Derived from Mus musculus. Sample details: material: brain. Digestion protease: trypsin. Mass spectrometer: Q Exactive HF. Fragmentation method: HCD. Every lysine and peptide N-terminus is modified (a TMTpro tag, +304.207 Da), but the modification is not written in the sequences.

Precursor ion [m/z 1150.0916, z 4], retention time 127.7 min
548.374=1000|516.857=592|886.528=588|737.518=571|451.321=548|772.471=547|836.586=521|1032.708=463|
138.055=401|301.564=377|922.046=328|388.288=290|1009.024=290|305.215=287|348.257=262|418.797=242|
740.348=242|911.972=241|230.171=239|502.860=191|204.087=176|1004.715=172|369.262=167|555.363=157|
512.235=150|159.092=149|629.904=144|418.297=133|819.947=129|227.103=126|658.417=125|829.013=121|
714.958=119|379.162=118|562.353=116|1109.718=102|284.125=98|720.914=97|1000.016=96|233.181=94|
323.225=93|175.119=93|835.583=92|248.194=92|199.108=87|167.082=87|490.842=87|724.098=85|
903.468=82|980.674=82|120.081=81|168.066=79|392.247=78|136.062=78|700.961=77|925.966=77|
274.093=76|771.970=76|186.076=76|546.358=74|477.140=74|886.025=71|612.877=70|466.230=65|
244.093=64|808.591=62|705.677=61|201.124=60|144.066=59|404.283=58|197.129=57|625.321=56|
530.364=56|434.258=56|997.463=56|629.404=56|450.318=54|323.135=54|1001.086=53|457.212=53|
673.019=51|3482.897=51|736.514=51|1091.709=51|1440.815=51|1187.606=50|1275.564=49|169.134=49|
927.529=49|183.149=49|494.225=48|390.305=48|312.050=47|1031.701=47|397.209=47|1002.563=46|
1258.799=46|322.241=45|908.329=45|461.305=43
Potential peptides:
- KVPVPEGLDLDAWINEPPS(ph)DS(ph)ESEDEKPK, 98%
Modifications: phosphorylation on S19 and phosphorylation on S21 | Molecular formula: C173[13C]28H320N38[15N]8O70P2 | Precursor mass error: +6.5 ppm | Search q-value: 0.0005 | Protein: AP-3 complex subunit delta-1 (Ap3d1, O54774) | Position in protein: 614-642 | Species: Mus musculus | Order not fixed by the main ion series: P3-V4, P5-E6, W13-E22, S23-E24
Identified fragments: y2+ (548.374) | b4++ (516.857) | b11++ (886.528) | b1+ (737.518) | y1+ (451.321) | b9++ (772.471) | b2+ (836.586) | b4+ (1032.708) | b12++ (922.046) | intact tag (305.215) | b2++ (418.797) | a4+ (1004.715) | b1++ (369.262) | y4++ (555.363) | int(PEGLD) (512.235) | imm W (159.092) | b6++ (629.904) | y9-H3PO4++ (819.947) | int(PE) (227.103) | b7++ (658.417) | b10++ (829.013) | b8++ (714.958) | int(EK) (562.353) | y4+ (1109.718) | int(PEG) (284.125) | y7++ (720.914) | int(PE-CO) (199.108) | y3++ (490.842) | y3+ (980.674) | y4-H2O++ (546.358) | int(PPS(ph)D) (477.140) | y5++ (612.877) | int(NE) (244.093) | a2+ (808.591) | int(VP) (197.129) | int(PEGLDL) (625.321) | y2-H2O+ (530.364) | y4-H2O+ (1091.709) | y7+ (1440.815) | int(VP-CO) (169.134) | int(PEGL) (397.209) | b6+ (1258.799)